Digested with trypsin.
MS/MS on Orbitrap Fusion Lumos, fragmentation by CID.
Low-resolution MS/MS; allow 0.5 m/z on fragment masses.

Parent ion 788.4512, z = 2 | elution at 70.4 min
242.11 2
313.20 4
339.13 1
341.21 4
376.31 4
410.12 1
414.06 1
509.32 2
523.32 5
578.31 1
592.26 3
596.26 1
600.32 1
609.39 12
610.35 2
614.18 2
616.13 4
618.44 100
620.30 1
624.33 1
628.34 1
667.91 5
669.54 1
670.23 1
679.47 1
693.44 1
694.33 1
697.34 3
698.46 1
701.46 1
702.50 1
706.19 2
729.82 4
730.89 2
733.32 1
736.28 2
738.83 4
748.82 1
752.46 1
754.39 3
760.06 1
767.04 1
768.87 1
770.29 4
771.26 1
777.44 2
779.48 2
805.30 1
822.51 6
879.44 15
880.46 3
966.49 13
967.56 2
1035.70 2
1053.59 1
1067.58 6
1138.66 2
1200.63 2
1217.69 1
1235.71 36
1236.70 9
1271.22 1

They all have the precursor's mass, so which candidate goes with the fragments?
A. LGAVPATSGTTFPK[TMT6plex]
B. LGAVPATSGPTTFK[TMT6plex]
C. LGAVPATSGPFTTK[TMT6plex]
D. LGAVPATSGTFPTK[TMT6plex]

The answer is B. Matching the b and y ions to the spectrum gives 17 for A, 19 for B, 17 for C and 16 for D.

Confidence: 99%
What each peak is:
ion	m/z
b3	242.11
a4	313.20
b4	341.21
y1	376.31
b6	509.32
y2	523.32
b7-H2O	592.26
y10-H2O++	609.39
b7	610.35
y10++	618.44
y11++	667.91
b8	697.34
b8 M+1	698.46
b9	754.39
p-H2O++	779.48
y5	822.51
y6	879.44
y6 M+1	880.46
y7	966.49
y7 M+1	967.56
y8	1067.58
y10	1235.71
y10 M+1	1236.70